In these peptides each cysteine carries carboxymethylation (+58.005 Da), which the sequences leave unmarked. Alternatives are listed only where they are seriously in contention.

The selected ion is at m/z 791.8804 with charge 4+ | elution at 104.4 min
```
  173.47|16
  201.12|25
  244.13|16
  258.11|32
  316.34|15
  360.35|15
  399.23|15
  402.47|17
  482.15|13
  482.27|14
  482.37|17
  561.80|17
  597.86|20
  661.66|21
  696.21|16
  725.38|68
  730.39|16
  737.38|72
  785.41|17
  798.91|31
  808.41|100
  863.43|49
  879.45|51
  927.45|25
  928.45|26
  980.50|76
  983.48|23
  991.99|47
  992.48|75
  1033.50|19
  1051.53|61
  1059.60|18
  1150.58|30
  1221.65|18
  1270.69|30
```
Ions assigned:
ion	m/z
y7	737.38
y8	808.41
y9	879.45
y10	980.50
b8	1051.53
b9	1150.58
b10	1221.65
b12^2+	725.38
b13^2+	798.91
b14^2+	863.43
b15^2+	927.45
b16^2+	991.99
b16^3+	661.66
b8-H2O	1033.50
b16-NH3^2+	983.48
a2	201.12
int. ATA	244.13
int. EQ	258.11
b16^2+ M+1	992.48
Peptide matches:
#1 DIKEKLCYVALDFEQEMATAASSSSLEK (confidence 90%)
Chemical formula: C136H218N32O50S2
Mass error: -0.5 ppm
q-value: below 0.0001

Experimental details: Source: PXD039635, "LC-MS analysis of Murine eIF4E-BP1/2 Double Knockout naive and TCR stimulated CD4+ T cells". Organism: Mus musculus. Sample conditions: material: CD4+ T cells. The sample was digested using trypsin. Instrument used: Orbitrap Fusion.